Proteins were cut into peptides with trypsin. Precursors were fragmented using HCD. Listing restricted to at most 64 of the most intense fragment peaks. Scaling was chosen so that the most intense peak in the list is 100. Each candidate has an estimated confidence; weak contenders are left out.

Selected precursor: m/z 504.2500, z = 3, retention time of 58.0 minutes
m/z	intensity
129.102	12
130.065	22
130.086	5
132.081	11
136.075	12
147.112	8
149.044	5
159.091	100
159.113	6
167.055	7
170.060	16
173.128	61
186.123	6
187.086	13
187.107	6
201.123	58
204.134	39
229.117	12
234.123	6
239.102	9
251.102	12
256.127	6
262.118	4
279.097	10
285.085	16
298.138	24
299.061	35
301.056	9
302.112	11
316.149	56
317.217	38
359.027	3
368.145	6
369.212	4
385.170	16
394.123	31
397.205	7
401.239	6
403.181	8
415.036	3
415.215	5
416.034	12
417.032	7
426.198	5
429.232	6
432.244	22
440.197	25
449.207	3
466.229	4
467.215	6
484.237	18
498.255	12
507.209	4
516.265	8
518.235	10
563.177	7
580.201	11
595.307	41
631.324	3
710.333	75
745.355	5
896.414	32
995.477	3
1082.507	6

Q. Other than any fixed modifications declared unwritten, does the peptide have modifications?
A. None.

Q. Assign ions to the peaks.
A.
| m/z | ion |
|---|---|
| 147.112 | y1+ +K |
| 204.134 | y2+ +G |
| 317.217 | y3+ +I |
| 159.113 | y3++ |
| 432.244 | y4+ +D |
| 595.307 | y5+ +Y |
| 710.333 | y6+ +D |
| 896.414 | y7+ +W |
| 995.477 | y8+ +V |
| 1082.507 | y9+ +S |
| 201.123 | b2+ +SL |
| 316.149 | b3+ +D |
| 429.232 | b4+ +I |
| 516.265 | b5+ +S |
| 129.102 | y1-H2O+ |
| 130.086 | y1-NH3+ |
| 186.123 | y2-H2O+ |
| 187.107 | y2-NH3+ |
| 415.215 | y4-NH3+ |
| 440.197 | y7-NH3++ |
| 298.138 | b3-H2O+ |
| 173.128 | a2+ |
| 401.239 | a4+ |
| 229.117 | internal LD |
| 251.102 | internal DY-CO |
| 279.097 | internal DY |
| 302.112 | internal WD |
| 394.123 | internal DYD |
| 507.209 | internal DYDI |
| 580.201 | internal WDYD |
| 136.075 | immonium Y |
| 159.091 | immonium W |

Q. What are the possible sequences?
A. {"SLDISVWDYDIGK": 0.99}

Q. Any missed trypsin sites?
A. Count: 0.

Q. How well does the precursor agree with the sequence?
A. The mass error is -4.6 ppm, as the calculated m/z is 504.2523.